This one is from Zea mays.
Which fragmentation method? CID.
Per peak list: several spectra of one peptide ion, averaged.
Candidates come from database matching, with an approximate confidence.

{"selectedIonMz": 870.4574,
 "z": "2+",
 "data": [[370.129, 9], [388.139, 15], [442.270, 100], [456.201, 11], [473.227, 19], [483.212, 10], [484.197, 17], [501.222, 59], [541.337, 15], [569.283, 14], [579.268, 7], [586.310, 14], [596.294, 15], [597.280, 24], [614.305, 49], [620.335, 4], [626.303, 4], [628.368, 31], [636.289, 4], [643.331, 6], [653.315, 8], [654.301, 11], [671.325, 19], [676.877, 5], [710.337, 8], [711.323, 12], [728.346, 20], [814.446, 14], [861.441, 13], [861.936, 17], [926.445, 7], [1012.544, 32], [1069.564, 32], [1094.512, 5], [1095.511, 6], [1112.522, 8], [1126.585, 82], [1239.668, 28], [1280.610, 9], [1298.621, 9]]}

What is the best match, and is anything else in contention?
1. DGTNLLGGPTWSVPLGR (very high, 99%)

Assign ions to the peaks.
442.270 is y(4) | 541.337 is y(5) | 628.368 is y(6) | 814.446 is y(7) | 1012.544 is y(9) | 1069.564 is y(10) | 1126.585 is y(11) | 1239.668 is y(12) | 620.335 is y(12)++ | 676.877 is y(13)++ | 388.139 is b(4) | 501.222 is b(5) | 614.305 is b(6) | 671.325 is b(7) | 728.346 is b(8) | 926.445 is b(10) | 1112.522 is b(11) | 1298.621 is b(13) | 370.129 is b(4)-H2O | 483.212 is b(5)-H2O | 484.197 is b(5)-NH3 | 596.294 is b(6)-H2O | 597.280 is b(6)-NH3 | 653.315 is b(7)-H2O | 654.301 is b(7)-NH3 | 710.337 is b(8)-H2O | 711.323 is b(8)-NH3 | 1094.512 is b(11)-H2O | 1280.610 is b(13)-H2O | 473.227 is a(5) | 586.310 is a(6) | 643.331 is a(7) | 861.441 is parent-H2O++ | 861.936 is parent-NH3++ | 1095.511 is b(11)-H2O 13C

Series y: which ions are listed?
y4, y5, y6, y7, y9, y10, y11, y12 and y13.

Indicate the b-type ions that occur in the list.
b4, b5, b6, b7, b8, b10, b11 and b13.

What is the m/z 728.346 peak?
Ion b(8) is the peak at m/z 728.346: the first 8 residues (DGTNLLGG), charge 1+.

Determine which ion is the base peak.
That peak, m/z 442.270, is y(4): the last 4 residues (PLGR), charge 1+.